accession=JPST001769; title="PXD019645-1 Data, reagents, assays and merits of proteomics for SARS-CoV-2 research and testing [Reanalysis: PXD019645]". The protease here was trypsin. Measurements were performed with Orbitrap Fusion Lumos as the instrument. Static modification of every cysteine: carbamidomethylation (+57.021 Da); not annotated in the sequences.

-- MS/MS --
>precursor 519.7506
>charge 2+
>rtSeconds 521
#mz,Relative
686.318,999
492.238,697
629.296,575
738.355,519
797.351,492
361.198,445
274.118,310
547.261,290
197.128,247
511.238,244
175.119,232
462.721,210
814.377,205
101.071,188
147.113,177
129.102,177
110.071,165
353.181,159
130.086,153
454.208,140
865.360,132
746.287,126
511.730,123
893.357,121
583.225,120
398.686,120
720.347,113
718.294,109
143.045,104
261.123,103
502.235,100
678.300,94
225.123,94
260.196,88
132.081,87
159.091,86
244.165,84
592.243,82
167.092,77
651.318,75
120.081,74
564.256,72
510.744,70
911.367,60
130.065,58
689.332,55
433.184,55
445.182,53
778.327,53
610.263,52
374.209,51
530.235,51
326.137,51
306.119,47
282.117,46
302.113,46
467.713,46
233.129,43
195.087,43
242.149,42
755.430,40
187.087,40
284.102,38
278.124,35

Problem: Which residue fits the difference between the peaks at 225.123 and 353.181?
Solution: A residue mass of 128.059, that of glutamine (Q), matches the observed gap of 128.058.

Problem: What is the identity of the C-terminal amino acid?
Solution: R = arginine.

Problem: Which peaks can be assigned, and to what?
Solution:
imm Q: 101.07
imm H: 110.07
imm W: 159.09
int GH-CO: 167.09
y1: 175.12
int GH: 195.09
a2: 197.13
b2: 225.12
int LQ: 242.15
b3: 353.18
y2: 361.20
y3: 492.24
p-H2O²⁺: 510.74
p-NH3²⁺: 511.24
b5-NH3: 530.24
b5: 547.26
y4: 629.30
b6: 678.30
y5: 686.32
y6-NH3: 797.35
y6: 814.38

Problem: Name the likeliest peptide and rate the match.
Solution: {"[Gln->pyro-Glu]-QLQGHMWR": "99%"}

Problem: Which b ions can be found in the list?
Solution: b2, b3, b5 and b6.

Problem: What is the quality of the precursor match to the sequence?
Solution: m/z (calc) = 519.7505; error = +0.1 ppm.

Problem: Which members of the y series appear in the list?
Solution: y1, y2, y3, y4, y5 and y6.

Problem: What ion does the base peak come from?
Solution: The peak at m/z 686.318 is y5: the last 5 residues (GHMWR), charge 1+.